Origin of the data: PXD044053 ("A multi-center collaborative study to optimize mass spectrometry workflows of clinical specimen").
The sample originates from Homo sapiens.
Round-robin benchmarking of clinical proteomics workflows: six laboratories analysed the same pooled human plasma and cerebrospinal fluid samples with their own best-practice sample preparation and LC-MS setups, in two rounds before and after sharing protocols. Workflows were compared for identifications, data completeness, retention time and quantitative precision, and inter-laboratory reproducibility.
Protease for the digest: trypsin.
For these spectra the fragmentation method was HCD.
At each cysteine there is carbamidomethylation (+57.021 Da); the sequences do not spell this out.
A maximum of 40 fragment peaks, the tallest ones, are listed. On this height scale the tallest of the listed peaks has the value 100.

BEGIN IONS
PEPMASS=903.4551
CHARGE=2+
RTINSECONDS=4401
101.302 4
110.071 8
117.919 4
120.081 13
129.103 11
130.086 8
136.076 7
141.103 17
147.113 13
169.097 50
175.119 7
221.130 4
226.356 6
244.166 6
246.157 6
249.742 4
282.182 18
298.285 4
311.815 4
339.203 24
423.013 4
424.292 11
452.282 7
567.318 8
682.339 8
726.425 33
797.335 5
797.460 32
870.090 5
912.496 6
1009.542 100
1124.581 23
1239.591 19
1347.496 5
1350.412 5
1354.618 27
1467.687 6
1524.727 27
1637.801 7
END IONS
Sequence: PALGLDDDPDAPAAQLAR
Confidence in the match: 99%
Mods: none
Chemical formula: C77H124N22O28
Calculated mass: 1804.8955 Da
Share of listed intensity explained: 79%
Protein match: ProSAAS (PCSK1N, Q9UHG2)
Cleavage: one end was not made by the enzyme
Order not fixed by the main ion series: P1-A2, P12-L16
Annotated peaks:
ion	m/z
a2	141.10
b2	169.10
y1	175.12
y2	246.16
b3	282.18
b4	339.20
a5	424.29
b5	452.28
b6	567.32
b7	682.34
y7	726.43
y8	797.46
y9	912.50
y10	1009.54
y11	1124.58
y12	1239.59
y13	1354.62
y14	1467.69
y15	1524.73
y16	1637.80